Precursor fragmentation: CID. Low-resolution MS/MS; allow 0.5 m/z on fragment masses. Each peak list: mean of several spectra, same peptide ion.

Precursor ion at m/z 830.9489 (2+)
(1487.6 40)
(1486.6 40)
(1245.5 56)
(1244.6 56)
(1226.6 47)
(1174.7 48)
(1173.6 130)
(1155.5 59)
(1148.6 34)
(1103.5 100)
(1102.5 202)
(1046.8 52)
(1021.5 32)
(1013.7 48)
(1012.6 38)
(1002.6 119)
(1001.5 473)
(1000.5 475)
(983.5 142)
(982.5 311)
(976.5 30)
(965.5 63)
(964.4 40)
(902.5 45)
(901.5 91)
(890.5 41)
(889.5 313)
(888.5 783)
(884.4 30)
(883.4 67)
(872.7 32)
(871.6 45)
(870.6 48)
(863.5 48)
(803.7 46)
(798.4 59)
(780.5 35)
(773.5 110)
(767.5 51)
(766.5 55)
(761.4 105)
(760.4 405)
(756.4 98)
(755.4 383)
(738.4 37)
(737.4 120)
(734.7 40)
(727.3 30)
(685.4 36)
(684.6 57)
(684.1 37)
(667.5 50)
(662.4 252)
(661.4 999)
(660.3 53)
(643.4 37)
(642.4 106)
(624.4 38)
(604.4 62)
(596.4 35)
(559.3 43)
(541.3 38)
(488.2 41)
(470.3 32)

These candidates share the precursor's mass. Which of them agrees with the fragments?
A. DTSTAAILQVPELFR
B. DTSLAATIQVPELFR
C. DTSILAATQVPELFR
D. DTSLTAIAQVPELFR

The answer is B.

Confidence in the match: very high
Matched peaks: 661.4 (y5), 760.4 (y6), 888.5 (y7), 1001.5 (y8), 1102.5 (y9), 1173.6 (y10), 1244.6 (y11), 488.2 (b5), 559.3 (b6), 660.3 (b7), 901.5 (b9), 1000.5 (b10), 1226.6 (b12), 470.3 (b5-18), 541.3 (b6-18), 642.4 (b7-18), 755.4 (b8-18), 883.4 (b9-18), 982.5 (b10-18), 773.5 (y14^2+ or b8), 662.4 (y5 iso1), 756.4 (b8-18 iso1), 761.4 (y6 iso1), 889.5 (y7 iso1), 902.5 (b9 iso1), 1002.6 (y8 iso1), 1103.5 (y9 iso1), 1174.7 (y10 iso1)